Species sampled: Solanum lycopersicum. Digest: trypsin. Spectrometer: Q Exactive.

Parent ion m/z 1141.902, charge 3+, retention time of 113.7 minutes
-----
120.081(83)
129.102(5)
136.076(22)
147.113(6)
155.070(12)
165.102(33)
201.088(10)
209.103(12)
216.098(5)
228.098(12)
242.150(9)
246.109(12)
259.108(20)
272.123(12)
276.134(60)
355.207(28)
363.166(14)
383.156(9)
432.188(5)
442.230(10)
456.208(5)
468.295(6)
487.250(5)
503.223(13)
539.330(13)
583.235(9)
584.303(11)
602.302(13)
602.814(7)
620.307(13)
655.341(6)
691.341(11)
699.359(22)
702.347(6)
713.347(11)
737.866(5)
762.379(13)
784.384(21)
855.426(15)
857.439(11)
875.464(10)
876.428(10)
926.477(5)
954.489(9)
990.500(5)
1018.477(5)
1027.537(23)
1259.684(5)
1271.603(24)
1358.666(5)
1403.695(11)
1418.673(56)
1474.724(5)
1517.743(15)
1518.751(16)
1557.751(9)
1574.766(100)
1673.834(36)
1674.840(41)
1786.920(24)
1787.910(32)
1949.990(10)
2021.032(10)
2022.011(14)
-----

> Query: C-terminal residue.
K (lysine).

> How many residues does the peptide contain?
32 amino acid residues.

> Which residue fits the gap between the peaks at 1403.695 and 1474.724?
The distance between the peaks is 71.029, which fits the residue mass of alanine (A), 71.037.

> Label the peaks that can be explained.
| m/z | ion |
|---|---|
| 120.081 | imm(F) |
| 129.102 | y1-H2O |
| 136.076 | imm(Y) |
| 147.113 | y1 |
| 201.088 | EA internal |
| 209.103 | HA internal |
| 216.098 | QS internal |
| 228.098 | SSA-H2O internal |
| 242.150 | LQ internal |
| 246.109 | SSA internal |
| 259.108 | b2-NH3 |
| 272.123 | EAA internal |
| 276.134 | b2 |
| 355.207 | y3 |
| 363.166 | b3 |
| 432.188 | b4-H2O |
| 442.230 | ALQE internal |
| 468.295 | y4 |
| 503.223 | b5-H2O |
| 539.330 | y5 |
| 620.307 | b6 |
| 691.341 | b7 |
| 699.359 | y6 |
| 762.379 | b8 |
| 875.464 | b9 |
| 1027.537 | y9 |
| 1271.603 | y11 |
| 1358.666 | y25-NH3^2 |
| 1403.695 | b14 |
| 1418.673 | y12 |
| 1474.724 | b15 |
| 1517.743 | y13 |
| 1518.751 | y13 13C |
| 1557.751 | y14-NH3 |
| 1574.766 | y14 |
| 1673.834 | y15 |
| 1674.840 | y15 13C |
| 1786.920 | y16 |
| 1787.910 | y16 13C |
| 1949.990 | y17 |
| 2021.032 | y18 |

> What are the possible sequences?
FQSSAVAALQEAAEAYLVGVFEDTNLC[+57.0215]AIHAK (confidence 99%)

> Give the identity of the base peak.
The ion y14 accounts for m/z 1574.766: the last 14 residues (GVFEDTNLCAIHAK), charge 1+.

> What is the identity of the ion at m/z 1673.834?
The peak at m/z 1673.834 is y15: the last 15 residues (VGVFEDTNLCAIHAK), charge 1+.

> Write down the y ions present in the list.
y1, y3, y4, y5, y6, y9, y11, y12, y13, y14, y15, y16, y17 and y18.

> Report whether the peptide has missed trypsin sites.
Missed cleavages: none.